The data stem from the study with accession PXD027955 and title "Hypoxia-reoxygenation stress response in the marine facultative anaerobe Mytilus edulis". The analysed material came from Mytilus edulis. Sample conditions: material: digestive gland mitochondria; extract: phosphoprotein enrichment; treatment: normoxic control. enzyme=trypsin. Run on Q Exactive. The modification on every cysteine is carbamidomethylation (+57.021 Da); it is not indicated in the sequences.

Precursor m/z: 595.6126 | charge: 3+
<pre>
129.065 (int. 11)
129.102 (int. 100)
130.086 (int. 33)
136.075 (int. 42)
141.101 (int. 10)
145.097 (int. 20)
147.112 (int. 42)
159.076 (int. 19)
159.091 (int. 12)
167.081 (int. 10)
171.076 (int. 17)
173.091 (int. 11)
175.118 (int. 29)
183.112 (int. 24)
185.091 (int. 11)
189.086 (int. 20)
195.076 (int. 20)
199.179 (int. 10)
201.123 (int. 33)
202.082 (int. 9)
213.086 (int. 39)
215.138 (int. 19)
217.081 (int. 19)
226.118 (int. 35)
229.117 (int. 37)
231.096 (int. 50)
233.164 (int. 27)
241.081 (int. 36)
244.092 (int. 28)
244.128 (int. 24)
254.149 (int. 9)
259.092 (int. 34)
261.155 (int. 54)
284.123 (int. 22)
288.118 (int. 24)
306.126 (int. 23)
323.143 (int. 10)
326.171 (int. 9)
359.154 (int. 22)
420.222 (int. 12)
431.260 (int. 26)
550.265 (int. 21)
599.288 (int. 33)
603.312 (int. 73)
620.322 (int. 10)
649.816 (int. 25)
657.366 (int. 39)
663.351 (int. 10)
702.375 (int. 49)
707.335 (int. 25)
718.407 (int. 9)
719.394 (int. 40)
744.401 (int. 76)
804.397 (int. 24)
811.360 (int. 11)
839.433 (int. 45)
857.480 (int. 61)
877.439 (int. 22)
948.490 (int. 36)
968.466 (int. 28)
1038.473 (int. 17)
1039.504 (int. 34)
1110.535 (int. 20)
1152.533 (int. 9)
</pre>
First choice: EELDTSAAEHVGDGINK, confident
Theoretical neutral mass: 1783.8224 Da
Precursor error: -3.6 ppm
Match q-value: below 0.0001
Observed mass: 1783.816 Da
Peak assignments: {"129.102": "y1-H2O", "130.086": "y1-NH3", "147.112": "y1", "231.096": "a2", "241.081": "b2-H2O", "244.128": "y2-NH3", "259.092": "b2", "261.155": "y2", "359.154": "int. SAAE", "420.222": "y8^2", "431.260": "y4", "599.288": "y12^2", "603.312": "y6", "649.816": "y13^2", "702.375": "y7", "707.335": "y14^2", "811.360": "b16-NH3^2", "839.433": "y8", "968.466": "y9", "1039.504": "y10", "1110.535": "y11"}